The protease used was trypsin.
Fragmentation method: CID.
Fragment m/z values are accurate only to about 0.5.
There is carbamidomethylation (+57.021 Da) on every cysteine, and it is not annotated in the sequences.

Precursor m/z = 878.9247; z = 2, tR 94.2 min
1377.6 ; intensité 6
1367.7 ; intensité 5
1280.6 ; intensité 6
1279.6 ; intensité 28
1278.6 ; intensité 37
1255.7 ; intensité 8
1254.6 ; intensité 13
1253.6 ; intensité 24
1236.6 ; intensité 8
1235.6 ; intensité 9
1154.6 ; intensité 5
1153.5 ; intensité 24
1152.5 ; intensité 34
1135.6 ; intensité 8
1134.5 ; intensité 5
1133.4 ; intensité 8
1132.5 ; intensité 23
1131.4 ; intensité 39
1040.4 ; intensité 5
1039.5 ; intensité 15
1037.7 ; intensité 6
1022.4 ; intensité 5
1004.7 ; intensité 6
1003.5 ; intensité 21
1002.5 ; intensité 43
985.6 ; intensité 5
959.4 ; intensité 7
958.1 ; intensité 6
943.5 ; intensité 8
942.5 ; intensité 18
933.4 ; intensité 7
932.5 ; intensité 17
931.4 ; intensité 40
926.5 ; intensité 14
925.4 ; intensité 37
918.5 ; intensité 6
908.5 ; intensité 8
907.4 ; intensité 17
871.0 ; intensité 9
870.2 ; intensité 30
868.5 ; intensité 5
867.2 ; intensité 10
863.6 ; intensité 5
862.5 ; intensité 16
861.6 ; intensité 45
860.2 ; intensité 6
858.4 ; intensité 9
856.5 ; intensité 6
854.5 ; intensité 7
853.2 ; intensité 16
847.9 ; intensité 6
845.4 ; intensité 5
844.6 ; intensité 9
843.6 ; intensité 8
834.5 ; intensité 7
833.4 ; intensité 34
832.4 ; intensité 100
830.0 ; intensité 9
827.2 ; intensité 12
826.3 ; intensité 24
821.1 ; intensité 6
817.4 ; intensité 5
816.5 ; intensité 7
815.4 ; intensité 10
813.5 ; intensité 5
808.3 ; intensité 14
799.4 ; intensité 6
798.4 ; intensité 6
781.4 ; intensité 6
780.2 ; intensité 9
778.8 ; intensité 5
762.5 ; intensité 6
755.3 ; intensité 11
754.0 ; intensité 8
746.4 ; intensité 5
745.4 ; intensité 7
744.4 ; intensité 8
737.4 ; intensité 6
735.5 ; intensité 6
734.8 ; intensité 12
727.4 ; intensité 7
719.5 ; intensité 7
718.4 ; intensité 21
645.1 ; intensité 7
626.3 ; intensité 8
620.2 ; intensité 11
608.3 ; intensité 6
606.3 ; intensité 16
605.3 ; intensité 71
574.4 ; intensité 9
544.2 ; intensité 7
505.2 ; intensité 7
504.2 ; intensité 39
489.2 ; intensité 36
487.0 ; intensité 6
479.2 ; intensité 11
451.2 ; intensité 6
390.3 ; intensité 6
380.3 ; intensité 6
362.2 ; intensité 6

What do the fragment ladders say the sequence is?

The precursor ion (m/z 878.9247, charge 2+) has a neutral mass of 1755.835 Da.

The y ladder begins at 19.018 (water plus a proton) and is read from the C-terminus:
y? 390.3: +371.3 = a stretch of undetermined residues
y? 504.2: +113.9 = N
y? 605.3: +101.1 = T
y? 718.4: +113.1 = L/I
y? 832.4: +114.0 = N
y? 931.4: +99.0 = V
y? 1002.5: +71.1 = A
y? 1131.4: +128.9 = E
y? 1278.6: +147.2 = F
y? 1377.6: +99.0 = V
What remains between the final y ion and the whole peptide (MH+)? 379.2 = a stretch of undetermined residues

Series: b; read from: N-terminus; start: a proton (1.007):
b? 479.2: +478.2 = a stretch of undetermined residues
b? 626.3: +147.1 = F
b? 755.3: +129.0 = E
b? 826.3: +71.0 = A
b? 925.4: +99.1 = V
b? 1039.5: +114.1 = N
b? 1152.5: +113.0 = L/I
b? 1253.6: +101.1 = T
b? 1367.7: +114.1 = N
Subtract the last b ion from the whole peptide (MH+, less water): 371.1 = a stretch of undetermined residues

Combined: <379.2>VFEAVNLTN<371.3>. These steps give only the mass of each gap. Any L could be I.

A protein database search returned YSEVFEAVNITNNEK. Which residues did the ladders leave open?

379.2 = YSE (calculated 379.138)
371.3 = NEK (calculated 371.180)
The whole peptide comes to 1755.832 Da, against 1755.835 measured.

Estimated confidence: 99%
Matched peaks:
y3 +NEK	390.3
y4 +N	504.2
y5 +T	605.3
y6 +I	718.4
y7 +N	832.4
y8 +V	931.4
y9 +A	1002.5
y10 +E	1131.4
y11 +F	1278.6
y12 +V	1377.6
y13(2+) +E	754.0
b4	479.2
b5 +F	626.3
b6 +E	755.3
b7 +A	826.3
b8 +V	925.4
b9 +N	1039.5
b10 +I	1152.5
b11 +T	1253.6
b12 +N	1367.7
y7-NH3	815.4
b3-H2O	362.2
b5-H2O	608.3
b6-H2O	737.4
b7-H2O	808.3
b8-H2O	907.4
b9-NH3	1022.4
b10-NH3	1135.6
b11-H2O	1235.6
a4	451.2
a6	727.4
precursor-H2O(2+)	870.2
y4 M+1	505.2
y5 M+1	606.3
y6 M+1	719.5
b7 M+1	827.2
y7 M+1	833.4
b8-H2O M+1	908.5
b8 M+1	926.5
y8 M+1	932.5
y9 M+1	1003.5
b9 M+1	1040.4
y10 M+1	1132.5
b10 M+1	1153.5
b11 M+1	1254.6
y11 M+1	1279.6